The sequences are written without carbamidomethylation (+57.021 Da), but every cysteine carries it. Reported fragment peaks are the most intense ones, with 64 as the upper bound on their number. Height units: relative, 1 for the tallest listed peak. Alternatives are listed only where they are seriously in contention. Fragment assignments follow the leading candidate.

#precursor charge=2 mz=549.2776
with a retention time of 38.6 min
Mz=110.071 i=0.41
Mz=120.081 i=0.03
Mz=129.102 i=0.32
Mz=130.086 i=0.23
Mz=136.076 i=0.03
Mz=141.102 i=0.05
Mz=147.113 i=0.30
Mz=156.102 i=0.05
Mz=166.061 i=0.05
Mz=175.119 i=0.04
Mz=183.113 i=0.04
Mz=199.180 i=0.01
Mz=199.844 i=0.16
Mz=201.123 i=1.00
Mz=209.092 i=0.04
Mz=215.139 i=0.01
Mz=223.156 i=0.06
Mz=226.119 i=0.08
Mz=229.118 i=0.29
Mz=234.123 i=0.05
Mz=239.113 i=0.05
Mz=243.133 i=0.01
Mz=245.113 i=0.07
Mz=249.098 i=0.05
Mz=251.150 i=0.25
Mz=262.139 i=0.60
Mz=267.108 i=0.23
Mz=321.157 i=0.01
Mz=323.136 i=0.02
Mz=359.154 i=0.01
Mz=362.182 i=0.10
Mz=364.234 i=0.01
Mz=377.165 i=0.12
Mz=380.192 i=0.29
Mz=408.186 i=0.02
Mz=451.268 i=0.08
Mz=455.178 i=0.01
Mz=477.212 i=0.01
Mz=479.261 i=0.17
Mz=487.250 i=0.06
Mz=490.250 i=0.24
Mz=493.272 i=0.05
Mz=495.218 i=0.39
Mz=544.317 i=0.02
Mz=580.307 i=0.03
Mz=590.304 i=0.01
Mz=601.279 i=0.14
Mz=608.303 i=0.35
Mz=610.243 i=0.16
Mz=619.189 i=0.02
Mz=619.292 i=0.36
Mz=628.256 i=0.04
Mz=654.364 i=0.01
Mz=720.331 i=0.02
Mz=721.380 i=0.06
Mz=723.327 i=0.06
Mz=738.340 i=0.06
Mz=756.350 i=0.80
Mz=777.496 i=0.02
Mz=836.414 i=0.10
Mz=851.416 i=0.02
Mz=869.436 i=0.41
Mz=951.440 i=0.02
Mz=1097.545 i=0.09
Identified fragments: 110.071: Imm-H, 129.102: y1-H2O, 130.086: y1-NH3, 147.113: y1, 201.123: a2, 215.139: int. EL-CO, 223.156: int. LH-CO, 229.118: b2, 239.113: int. HE-CO, 243.133: int. EL, 245.113: y2-NH3, 249.098: int. HE-H2O, 251.150: int. LH, 262.139: y2, 267.108: int. HE, 359.154: y3-H2O, 362.182: int. LHE-H2O, 364.234: int. ILH, 377.165: y3, 380.192: int. LHE, 451.268: a4, 479.261: b4, 490.250: y4, 495.218: int. HELD, 580.307: a5, 601.279: y5-H2O, 608.303: b5, 619.292: y5, 721.380: b6, 738.340: y6-H2O, 756.350: y6, 836.414: b7, 851.416: y7-H2O, 869.436: y7, 951.440: b8, 1097.545: prec
Possible peptides: {"DILHELDDK": "very strong"}
Formula: C47H76N12O18; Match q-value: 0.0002; Source protein: Troponin C type IIIa (TpnCIIIa, A0A7M6W611); Position in protein: 110-118

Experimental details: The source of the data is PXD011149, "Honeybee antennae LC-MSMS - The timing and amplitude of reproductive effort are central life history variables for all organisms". This one is from Apis mellifera. Proteolysis was carried out with trypsin. Tandem mass spectra were obtained on Q Exactive.